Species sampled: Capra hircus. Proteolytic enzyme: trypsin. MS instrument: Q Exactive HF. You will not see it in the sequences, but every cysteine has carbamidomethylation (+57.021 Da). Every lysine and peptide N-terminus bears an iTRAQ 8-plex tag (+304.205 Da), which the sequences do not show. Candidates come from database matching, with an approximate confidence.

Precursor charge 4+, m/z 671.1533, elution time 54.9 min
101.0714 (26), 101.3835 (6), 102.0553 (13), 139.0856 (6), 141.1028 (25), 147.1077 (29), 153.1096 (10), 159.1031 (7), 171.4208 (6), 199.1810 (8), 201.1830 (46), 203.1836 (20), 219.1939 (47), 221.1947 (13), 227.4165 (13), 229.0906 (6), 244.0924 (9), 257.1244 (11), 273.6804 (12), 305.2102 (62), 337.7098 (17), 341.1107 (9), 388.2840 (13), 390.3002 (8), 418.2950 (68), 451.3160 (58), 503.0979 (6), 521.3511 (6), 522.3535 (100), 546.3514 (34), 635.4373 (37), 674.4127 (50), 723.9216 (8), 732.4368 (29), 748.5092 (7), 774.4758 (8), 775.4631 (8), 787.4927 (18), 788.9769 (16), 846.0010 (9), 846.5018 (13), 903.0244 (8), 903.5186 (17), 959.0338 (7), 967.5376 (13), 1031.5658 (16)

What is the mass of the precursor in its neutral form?
The calculation (m/z − 1.00728) × 4 returns 2680.584 Da.

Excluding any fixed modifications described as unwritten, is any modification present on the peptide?
Modifications to report: none.

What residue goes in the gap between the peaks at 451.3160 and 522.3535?
The interval measures 71.0375 and matches alanine (A), residue mass 71.0371.

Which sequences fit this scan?
LQQLEDKLNNELLAK [99%]

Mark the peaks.
522.3535 = y2 | 418.2950 = b1 | 305.2102 = intact tag | 451.3160 = y1 | 674.4127 = b3 | 635.4373 = y3 | 546.3514 = b2 | 732.4368 = b7^2+ | 101.0714 = imm. Q | 787.4927 = b4 | 903.5186 = b10^2+ M+1 | 1031.5658 = b6 | 788.9769 = b8^2+ | 102.0553 = imm. E | 846.5018 = b9^2+ M+1 | 967.5376 = b11^2+ | 257.1244 = internal QQ | 244.0924 = internal NE | 846.0010 = b9^2+ | 903.0244 = b10^2+ | 390.3002 = a1 | 775.4631 = internal DKLN | 774.4758 = internal KLNN | 723.9216 = b7-NH3^2+ | 959.0338 = b11-NH3^2+ | 229.0906 = internal NN

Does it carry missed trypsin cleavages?
1 skipped, after K7.

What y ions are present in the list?
y1, y2 and y3.

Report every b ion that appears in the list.
b1, b2, b3, b4, b6, b7, b8, b9, b10 and b11.

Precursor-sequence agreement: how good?
The theoretical m/z is 671.1546, which gives an error of -1.9 ppm.